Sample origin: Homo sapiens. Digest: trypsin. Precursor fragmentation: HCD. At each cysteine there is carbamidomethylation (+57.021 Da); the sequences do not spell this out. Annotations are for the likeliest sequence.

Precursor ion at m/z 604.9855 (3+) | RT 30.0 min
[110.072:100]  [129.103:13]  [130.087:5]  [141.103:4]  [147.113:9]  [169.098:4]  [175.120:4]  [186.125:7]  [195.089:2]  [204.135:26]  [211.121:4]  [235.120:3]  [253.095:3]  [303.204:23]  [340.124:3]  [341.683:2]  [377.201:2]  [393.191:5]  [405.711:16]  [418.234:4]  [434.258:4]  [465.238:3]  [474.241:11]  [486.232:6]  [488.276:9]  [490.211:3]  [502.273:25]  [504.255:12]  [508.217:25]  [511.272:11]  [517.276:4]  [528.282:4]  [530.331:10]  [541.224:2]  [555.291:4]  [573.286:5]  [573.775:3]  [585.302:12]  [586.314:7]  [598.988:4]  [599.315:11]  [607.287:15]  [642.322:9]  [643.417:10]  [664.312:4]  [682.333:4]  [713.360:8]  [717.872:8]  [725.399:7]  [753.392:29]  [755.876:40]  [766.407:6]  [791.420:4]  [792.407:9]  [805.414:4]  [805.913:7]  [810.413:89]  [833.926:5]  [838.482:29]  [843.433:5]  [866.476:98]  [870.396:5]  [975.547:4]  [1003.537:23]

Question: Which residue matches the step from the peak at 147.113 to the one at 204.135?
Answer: The residue mass of glycine (G) is 57.021, which matches the gap of 57.022.

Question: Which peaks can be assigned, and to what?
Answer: 147.113 is y1, 204.135 is y2, 303.204 is y3, 418.234 is y4, 555.291 is y5, 642.322 is y6, 713.360 is y7, 810.413 is y8, 405.711 is y8++, 474.241 is y9++, 486.232 is b4, 585.302 is b5, 341.683 is b6++, 753.392 is b7, 377.201 is b7++, 866.476 is b8, 1003.537 is b9, 502.273 is b9++, 586.314 is b11++, 755.876 is b14++, 805.414 is b15++, 833.926 is b16++, 129.103 is y1-H2O, 130.087 is y1-NH3, 186.125 is y2-H2O, 792.407 is y8-H2O, 465.238 is y9-H2O++, 211.121 is b2-NH3, 725.399 is a7, 838.482 is a8, 975.547 is a9, 598.988 is precursor-H2O+++, 599.315 is precursor-NH3+++, 141.103 is int. PA-CO, 169.098 is int. PA, 235.120 is int. HP, 253.095 is int. HD, 340.124 is int. SHD, 393.191 is int. HPAS, 508.217 is int. PASHD, 607.287 is int. PASHDV, 110.072 is imm(H)

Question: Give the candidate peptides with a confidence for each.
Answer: AREEVPALHPASHDVGK, 99%